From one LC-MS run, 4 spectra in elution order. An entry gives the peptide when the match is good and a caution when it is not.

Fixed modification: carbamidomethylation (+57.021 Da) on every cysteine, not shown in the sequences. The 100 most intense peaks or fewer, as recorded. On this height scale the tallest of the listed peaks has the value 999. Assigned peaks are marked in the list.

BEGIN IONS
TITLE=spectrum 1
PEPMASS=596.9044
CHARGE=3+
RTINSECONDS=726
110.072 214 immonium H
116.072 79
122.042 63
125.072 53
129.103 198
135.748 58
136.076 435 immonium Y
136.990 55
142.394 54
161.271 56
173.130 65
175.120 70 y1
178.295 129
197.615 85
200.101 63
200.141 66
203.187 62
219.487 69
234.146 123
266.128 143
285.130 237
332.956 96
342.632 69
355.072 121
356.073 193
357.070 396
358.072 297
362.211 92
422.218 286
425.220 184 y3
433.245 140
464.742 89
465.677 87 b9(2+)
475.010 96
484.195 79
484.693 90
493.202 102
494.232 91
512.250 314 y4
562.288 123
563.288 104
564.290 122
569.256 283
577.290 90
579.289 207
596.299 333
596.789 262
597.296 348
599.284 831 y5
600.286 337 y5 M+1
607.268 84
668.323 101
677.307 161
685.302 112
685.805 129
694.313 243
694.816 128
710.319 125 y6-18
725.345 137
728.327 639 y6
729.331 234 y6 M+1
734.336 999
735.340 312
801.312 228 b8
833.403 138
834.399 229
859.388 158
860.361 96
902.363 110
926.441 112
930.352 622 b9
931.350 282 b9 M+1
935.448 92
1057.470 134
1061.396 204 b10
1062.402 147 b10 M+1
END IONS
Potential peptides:
1) [+27.9949]-STSSHGTDEMESSSYR 15%
2) STSS[+27.9949]HGTDEMESSSYR 5%
3) S[+27.9949]TSSHGTDEMESSSYR 5%
4) STS[+27.9949]SHGTDEMESSSYR 5%
5) something else 70%
Observed mass: 1787.691 Da

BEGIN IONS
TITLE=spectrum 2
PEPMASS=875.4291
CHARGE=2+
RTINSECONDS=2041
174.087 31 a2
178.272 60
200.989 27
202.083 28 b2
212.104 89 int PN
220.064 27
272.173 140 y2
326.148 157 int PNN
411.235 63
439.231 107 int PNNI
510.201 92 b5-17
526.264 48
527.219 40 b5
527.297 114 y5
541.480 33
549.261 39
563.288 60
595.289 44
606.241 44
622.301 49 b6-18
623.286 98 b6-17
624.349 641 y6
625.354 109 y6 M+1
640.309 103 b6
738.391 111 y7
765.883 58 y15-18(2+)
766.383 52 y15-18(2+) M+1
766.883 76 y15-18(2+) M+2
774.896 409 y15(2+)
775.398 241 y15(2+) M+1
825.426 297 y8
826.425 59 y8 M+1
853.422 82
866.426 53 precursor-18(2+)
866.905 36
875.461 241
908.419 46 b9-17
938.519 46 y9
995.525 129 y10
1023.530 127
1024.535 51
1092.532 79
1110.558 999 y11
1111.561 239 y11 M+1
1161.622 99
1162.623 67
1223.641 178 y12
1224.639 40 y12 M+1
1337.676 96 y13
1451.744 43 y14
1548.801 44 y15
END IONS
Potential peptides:
1) NSPNNIS[+27.9949]GISNPPGTPR 85%
2) something else 15%
Precursor error: -0.3 ppm
Matched intensity: 80%
Cleavages seen: 12 of 16
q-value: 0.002
Observed mass: 1748.844 Da

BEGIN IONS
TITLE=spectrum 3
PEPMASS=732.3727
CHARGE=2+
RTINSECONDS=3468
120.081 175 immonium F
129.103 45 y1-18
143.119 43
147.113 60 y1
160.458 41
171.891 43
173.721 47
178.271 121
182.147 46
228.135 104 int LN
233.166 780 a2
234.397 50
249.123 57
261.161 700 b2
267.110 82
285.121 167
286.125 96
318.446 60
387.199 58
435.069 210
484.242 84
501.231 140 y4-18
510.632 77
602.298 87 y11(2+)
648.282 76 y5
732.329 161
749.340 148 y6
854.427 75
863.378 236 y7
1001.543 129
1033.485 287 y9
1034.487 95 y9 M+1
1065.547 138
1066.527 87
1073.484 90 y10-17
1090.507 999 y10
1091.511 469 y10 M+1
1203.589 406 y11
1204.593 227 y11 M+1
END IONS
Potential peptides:
1) LFIGGLNTET[+27.9949]NEK 75%
2) LFIGGLNT[+27.9949]ETNEK 5%
3) something else 20%
Observed mass: 1462.731 Da

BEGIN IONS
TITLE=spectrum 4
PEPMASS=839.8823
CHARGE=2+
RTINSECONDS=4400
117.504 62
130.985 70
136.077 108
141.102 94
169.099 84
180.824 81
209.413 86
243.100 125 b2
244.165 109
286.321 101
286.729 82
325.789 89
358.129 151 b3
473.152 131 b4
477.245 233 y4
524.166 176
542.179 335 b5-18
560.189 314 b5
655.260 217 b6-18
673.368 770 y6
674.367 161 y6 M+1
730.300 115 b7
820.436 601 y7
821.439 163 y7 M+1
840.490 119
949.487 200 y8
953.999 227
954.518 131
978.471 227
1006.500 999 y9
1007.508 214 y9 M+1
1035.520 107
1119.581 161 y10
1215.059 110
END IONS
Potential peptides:
1) [+27.9949]-VDDDSLGEFPVTNSR 90%
Precursor error: +1.1 ppm
Matched intensity: 70%
Cleavages seen: 9 of 14
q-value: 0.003
Observed mass: 1677.750 Da

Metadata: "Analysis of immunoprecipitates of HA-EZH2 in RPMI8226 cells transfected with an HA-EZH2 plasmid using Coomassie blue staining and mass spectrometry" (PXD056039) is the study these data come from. Organism(s): Homo sapiens. Anti-HA immunoprecipitation from HA-EZH2-transfected RPMI8226 cells; SDS-PAGE, Coomassie-stained bands excised, reduced/alkylated, trypsin digested; nano-LC-MS/MS on LTQ Orbitrap with 1100 HPLC. Proteins were digested with trypsin. Which instrument and fragmentation? LTQ Orbitrap and HCD.